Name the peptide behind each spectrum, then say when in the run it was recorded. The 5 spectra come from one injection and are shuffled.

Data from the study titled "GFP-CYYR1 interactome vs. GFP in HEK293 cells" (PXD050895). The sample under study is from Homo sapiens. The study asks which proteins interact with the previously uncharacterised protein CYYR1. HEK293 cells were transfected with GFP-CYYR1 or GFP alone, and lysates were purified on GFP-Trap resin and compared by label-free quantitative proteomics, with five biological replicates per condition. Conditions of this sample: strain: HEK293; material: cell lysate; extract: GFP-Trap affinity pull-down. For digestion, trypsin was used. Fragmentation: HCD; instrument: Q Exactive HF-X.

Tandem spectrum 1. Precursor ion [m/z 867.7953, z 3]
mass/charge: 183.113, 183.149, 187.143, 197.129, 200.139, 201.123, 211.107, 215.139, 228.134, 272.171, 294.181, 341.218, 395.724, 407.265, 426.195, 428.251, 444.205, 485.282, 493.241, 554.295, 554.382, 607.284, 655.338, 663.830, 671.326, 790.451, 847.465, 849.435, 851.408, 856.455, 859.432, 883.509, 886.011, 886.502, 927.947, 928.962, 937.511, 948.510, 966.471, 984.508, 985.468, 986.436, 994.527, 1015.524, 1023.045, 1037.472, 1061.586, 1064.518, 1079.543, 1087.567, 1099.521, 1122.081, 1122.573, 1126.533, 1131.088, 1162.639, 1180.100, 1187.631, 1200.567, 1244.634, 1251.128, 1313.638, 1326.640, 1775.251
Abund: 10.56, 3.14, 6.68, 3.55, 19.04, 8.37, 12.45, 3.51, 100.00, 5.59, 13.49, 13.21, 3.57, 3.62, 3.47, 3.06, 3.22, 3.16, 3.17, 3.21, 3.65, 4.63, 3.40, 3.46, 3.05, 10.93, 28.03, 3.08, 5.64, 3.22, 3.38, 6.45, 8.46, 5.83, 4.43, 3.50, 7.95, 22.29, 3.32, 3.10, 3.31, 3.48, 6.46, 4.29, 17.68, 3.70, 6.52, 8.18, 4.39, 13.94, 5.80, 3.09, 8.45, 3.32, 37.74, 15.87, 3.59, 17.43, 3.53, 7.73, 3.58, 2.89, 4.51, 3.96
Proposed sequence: INISEGNCPERIITLTGPTNAIFK (0.99)
Fragment ions:
* 183.11 = internal-IS-18
* 187.14 = internal-IT-28
* 197.13 = internal-IT-18
* 200.14 = a2
* 201.12 = internal-IS
* 211.11 = b2-17
* 215.14 = internal-IT
* 228.13 = b2
* 294.18 = y2
* 341.22 = b3
* 395.72 = y7^2+
* 407.27 = y3
* 428.25 = b4
* 444.21 = internal-NISE
* 607.28 = b11^2+
* 663.83 = b12^2+
* 790.45 = y7
* 847.47 = y8
* 886.01 = y16^2+
* 937.51 = y17^2+
* 948.51 = y9
* 994.53 = y18^2+
* 1023.05 = y19^2+
* 1061.59 = y10
* 1087.57 = y20^2+
* 1122.08 = y21-18^2+
* 1122.57 = y21-17^2+
* 1131.09 = y21^2+
* 1162.64 = y11
* 1187.63 = y22^2+
* 1244.63 = y23^2+
* 1326.64 = b12
Eluted at 77.6 min

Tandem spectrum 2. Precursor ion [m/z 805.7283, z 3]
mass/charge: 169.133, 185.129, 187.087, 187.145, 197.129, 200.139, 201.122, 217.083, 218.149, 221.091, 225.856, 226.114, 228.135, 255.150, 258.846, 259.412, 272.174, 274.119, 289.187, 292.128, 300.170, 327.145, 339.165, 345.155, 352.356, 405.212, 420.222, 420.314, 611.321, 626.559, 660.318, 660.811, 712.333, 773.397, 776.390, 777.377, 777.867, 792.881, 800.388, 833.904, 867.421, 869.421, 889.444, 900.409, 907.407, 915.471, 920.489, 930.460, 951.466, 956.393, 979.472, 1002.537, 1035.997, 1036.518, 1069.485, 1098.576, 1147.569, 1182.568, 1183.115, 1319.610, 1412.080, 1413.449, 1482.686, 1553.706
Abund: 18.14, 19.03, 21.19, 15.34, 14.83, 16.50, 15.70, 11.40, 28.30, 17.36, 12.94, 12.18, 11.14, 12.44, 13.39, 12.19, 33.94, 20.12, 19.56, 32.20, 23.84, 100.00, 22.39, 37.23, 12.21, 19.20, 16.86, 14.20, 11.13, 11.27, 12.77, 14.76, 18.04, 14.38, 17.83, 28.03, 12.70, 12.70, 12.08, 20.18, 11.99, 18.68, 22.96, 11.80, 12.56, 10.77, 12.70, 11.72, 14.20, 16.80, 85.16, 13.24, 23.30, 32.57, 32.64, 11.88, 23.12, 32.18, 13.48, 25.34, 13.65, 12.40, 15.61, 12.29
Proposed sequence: ASWIGYAIAYHLLEDYEMAAK (0.99)
Fragment ions:
* 185.13 = internal-AI
* 200.14 = y2-18
* 201.12 = y2-17
* 218.15 = y2
* 221.09 = internal-GY
* 272.17 = internal-WI-28
* 274.12 = internal-SW
* 289.19 = y3
* 292.13 = internal-GYA
* 300.17 = internal-WI
* 327.15 = b3-18
* 345.16 = b3
* 405.21 = internal-IGYA
* 420.22 = y4
* 660.32 = y11^2+
* 712.33 = y6
* 777.38 = y13^2+
* 833.90 = y14^2+
* 869.42 = y15^2+
* 915.47 = b9-18
* 956.39 = y8
* 979.47 = y17^2+
* 1036.00 = y18^2+
* 1069.49 = y9
* 1182.57 = y10
* 1319.61 = y11
* 1482.69 = y12
* 1553.71 = y13
Eluted at 104.9 min

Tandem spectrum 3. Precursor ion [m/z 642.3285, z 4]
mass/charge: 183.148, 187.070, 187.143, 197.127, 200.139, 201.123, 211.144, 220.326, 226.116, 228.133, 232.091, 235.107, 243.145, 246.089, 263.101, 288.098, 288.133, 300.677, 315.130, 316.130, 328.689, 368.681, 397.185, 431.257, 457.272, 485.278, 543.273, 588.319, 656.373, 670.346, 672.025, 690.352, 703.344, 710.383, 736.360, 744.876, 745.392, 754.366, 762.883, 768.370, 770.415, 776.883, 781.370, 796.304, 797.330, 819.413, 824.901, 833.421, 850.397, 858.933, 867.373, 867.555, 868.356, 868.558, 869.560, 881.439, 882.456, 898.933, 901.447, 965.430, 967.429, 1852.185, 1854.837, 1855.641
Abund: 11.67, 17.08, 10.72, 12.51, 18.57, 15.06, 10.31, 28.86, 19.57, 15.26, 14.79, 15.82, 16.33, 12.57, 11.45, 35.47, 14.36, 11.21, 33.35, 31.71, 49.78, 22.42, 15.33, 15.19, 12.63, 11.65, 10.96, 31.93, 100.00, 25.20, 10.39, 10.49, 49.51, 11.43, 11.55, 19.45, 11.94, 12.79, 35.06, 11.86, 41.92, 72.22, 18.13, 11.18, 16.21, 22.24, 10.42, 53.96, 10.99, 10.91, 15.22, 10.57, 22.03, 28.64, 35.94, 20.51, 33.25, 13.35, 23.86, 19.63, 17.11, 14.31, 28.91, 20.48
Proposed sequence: KNTIMFDDIGRNFLMNPQNGLK (0.99)
Fragment ions:
* 226.12 = b2-17
* 235.11 = internal-FD-28
* 243.15 = b2
* 246.09 = internal-MN
* 263.10 = internal-FD
* 328.69 = y6^2+
* 431.26 = y4
* 457.27 = b4
* 588.32 = b5
* 656.37 = y6
* 703.34 = b12^2+
* 736.36 = y13-17^2+
* 744.88 = y13^2+
* 768.37 = b13-17^2+
* 770.42 = y7
* 776.88 = b13^2+
* 824.90 = b14-17^2+
* 833.42 = b14^2+
* 850.40 = b7
* 858.93 = y15^2+
* 898.93 = b15^2+
* 901.45 = y8
* 965.43 = b8
Eluted at 72.3 min

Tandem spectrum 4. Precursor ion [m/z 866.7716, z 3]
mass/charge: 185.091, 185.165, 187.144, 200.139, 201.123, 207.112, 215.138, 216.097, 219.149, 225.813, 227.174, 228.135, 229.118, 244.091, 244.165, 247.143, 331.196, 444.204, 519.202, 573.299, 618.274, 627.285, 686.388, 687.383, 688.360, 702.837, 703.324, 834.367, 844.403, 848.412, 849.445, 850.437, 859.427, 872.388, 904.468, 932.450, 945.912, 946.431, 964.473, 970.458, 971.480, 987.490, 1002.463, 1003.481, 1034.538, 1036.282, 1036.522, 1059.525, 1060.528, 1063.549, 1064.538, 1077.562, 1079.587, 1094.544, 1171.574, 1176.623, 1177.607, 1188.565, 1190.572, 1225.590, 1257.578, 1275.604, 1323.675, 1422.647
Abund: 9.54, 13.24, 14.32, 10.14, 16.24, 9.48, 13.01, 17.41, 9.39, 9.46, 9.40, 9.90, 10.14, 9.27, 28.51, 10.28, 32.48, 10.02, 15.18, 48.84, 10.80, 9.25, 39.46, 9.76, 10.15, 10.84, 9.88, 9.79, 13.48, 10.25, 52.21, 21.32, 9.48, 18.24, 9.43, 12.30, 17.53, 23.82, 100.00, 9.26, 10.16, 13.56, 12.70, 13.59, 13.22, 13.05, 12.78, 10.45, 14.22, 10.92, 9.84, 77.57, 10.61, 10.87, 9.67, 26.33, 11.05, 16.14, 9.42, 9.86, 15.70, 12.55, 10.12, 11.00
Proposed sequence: SSSQEVEAKELSFVLDYINQSPK (0.99)
Fragment ions:
* 185.09 = internal-SP
* 200.14 = internal-AK
* 201.12 = internal-LS
* 216.10 = internal-SQ
* 219.15 = internal-FV-28
* 228.14 = internal-IN
* 229.12 = internal-EV
* 244.09 = b3-18
* 244.17 = y2
* 247.14 = internal-FV
* 331.20 = y3
* 444.20 = internal-SQEV
* 519.20 = b5
* 573.30 = y5
* 618.27 = b6
* 686.39 = y6
* 702.84 = b13-18^2+
* 703.32 = b13-17^2+
* 849.45 = y7
* 946.43 = b9
* 964.47 = y8
* 1060.53 = y9-17
* 1077.56 = y9
* 1176.62 = y10
* 1188.57 = b11
* 1257.58 = b12-18
* 1275.60 = b12
* 1323.68 = y11
Eluted at 88.1 min

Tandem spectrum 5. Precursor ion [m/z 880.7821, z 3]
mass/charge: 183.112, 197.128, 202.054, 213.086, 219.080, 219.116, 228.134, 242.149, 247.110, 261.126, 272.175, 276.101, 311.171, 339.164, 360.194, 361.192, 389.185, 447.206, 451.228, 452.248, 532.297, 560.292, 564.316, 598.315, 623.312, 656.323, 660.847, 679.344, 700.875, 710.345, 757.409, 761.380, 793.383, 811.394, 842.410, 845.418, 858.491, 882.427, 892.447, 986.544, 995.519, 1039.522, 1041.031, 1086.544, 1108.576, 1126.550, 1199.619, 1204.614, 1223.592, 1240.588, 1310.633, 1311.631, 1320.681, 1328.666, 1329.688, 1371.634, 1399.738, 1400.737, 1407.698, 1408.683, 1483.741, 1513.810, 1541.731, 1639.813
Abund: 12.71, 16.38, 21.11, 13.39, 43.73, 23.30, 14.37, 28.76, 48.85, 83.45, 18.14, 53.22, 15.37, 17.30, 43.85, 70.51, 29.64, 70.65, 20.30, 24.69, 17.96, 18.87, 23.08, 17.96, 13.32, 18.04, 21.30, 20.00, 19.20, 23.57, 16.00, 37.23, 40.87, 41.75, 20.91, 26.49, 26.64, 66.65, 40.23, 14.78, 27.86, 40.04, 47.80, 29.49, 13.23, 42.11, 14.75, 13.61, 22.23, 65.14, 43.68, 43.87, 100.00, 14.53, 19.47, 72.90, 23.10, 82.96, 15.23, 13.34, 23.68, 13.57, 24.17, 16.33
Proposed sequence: LM(ox)WIPDTKGVYPDLLATSGDYLR (0.99)
Fragment ions:
* 197.13 = b2-64
* 261.13 = b2
* 360.19 = internal-VYP
* 447.21 = b3
* 532.30 = a4
* 560.29 = b4
* 598.32 = internal-PDTKGV
* 623.31 = y5
* 660.85 = b11^2+
* 710.35 = y6
* 793.38 = y7-18
* 811.39 = y7
* 882.43 = y8
* 995.52 = y9
* 1041.03 = y19^2+
* 1086.54 = b20-18^2+
* 1320.68 = b11
* 1483.74 = y13
* 1639.81 = y15
Eluted at 88.5 min